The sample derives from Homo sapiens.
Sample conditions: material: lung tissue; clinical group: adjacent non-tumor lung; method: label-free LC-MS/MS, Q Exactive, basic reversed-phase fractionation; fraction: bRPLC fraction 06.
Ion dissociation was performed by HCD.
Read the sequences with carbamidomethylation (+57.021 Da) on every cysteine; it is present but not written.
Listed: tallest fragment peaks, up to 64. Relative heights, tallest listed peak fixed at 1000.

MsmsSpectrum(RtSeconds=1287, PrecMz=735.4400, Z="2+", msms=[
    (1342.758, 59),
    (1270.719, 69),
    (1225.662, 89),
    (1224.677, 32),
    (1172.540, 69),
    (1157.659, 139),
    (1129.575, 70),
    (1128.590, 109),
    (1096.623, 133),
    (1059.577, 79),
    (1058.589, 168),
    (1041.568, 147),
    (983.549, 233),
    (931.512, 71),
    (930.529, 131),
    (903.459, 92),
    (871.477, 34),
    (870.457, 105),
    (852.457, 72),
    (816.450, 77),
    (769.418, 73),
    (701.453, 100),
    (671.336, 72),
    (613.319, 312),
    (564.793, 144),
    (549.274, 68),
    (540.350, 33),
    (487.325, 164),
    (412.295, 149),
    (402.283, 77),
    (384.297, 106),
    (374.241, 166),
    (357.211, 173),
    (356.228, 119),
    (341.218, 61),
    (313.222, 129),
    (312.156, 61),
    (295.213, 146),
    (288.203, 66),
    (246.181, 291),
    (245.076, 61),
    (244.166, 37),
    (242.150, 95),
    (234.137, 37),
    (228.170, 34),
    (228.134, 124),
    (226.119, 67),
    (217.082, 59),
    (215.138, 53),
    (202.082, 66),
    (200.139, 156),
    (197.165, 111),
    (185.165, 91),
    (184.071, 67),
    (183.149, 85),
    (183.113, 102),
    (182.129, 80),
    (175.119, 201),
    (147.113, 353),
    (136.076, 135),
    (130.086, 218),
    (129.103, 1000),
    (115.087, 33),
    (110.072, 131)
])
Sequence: KALVQNDTLLQVK (confident, 99%)
Modifications: none | Elemental formula: C65H116N18O20 | Calculated monoisotopic mass: 1468.8613 Da | Error: +2.8 ppm | From protein: Histone H1.10 (H1-10, Q92522) | Position in protein: 94-106 | Precursor neutral mass: 1468.865 Da | Order not shown by the fragments: K1-A2, N6-D7
Peak identities: y1-H2O = 129.103, y1 = 147.113, y2 = 246.181, b9 = 983.549, y1-NH3 = 130.086, y3-NH3 = 357.211, y9 = 1058.589, y3 = 374.241, y4 = 487.325, b2 = 200.139, b4 = 412.295, y9-NH3 = 1041.568, b3-H2O = 295.213, y10 = 1157.659, b10 = 1096.623, y8 = 930.529, b3 = 313.222, internal-VQ = 228.134, y3-H2O = 356.228, a4 = 384.297, b8 = 870.457, b2-NH3 = 183.113, y6 = 701.453, internal-LQ = 242.150, b2-H2O = 182.129, b7 = 769.418, b8-H2O = 852.457, y11 = 1270.719, internal-LVQ = 341.218, internal-DT = 217.082, internal-TL = 215.138, y2-H2O = 228.170, b5 = 540.350, b11 = 1224.677